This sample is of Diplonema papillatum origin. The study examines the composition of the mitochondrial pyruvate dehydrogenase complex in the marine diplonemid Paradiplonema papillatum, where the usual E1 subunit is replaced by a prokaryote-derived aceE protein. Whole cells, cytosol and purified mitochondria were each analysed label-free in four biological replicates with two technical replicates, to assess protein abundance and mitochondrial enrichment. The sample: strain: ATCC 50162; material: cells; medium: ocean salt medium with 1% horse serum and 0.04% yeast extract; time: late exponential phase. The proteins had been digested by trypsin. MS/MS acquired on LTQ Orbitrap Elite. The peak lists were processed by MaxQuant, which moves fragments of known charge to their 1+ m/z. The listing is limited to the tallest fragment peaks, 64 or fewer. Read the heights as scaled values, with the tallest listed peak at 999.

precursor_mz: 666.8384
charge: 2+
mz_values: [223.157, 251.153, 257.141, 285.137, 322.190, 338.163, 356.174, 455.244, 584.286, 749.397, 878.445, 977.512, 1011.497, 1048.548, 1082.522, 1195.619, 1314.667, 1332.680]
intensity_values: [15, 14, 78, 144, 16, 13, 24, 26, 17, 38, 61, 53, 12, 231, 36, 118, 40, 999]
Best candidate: HFAVEGQLEFR (very high, 99%)
PTMs: none | Chemical formula: C61H89N17O17 | Theoretical neutral mass: 1331.6622 Da | Precursor error: +0.0 ppm | Share of listed intensity explained: 95% | Bonds covered: 6 of 10 | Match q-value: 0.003 | Protein match: Heat shock protein 90 (HSP-90, Q8I8Z4) | Protein positions: 287-297 | Order not shown by the fragments: G6-E9, F10-R11
Peak assignments: a2 257.141 | b2 285.137 | y2 322.190 | b3-H2O 338.163 | b3 356.174 | b4 455.244 | b5 584.286 | y6 749.397 | y7 878.445 | y8 977.512 | b9 1011.497 | y9 1048.548 | y10 1195.619 | p 1332.680